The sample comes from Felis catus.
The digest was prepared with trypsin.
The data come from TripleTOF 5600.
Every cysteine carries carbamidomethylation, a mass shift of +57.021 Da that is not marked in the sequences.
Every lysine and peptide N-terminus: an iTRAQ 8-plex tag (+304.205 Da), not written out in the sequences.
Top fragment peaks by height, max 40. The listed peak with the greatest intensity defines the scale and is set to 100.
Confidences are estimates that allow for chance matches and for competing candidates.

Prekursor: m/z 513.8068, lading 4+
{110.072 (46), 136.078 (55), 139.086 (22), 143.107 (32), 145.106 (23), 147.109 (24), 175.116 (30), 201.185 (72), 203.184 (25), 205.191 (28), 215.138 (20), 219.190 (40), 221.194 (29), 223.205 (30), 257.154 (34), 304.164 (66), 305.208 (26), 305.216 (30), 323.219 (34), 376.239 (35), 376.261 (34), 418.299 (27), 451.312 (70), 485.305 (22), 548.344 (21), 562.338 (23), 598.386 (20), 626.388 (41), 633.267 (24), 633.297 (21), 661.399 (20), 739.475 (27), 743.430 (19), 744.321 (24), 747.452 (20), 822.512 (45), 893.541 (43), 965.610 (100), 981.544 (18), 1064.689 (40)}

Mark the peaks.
[(451.312, "y1"), (743.430, "y3"), (257.154, "b2++"), (626.388, "b3"), (739.475, "b4"), (548.344, "b8++"), (562.338, "y7-H2O++"), (822.512, "b5-H2O"), (893.541, "b6-H2O"), (485.305, "a2"), (598.386, "a3"), (110.072, "imm H"), (136.078, "imm Y")]

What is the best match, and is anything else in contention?
AHILTALAITEYK, 98%

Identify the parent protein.
Tetratricopeptide repeat domain 37 (TTC37, A0ABI7WRS7), residues 1088 to 1100.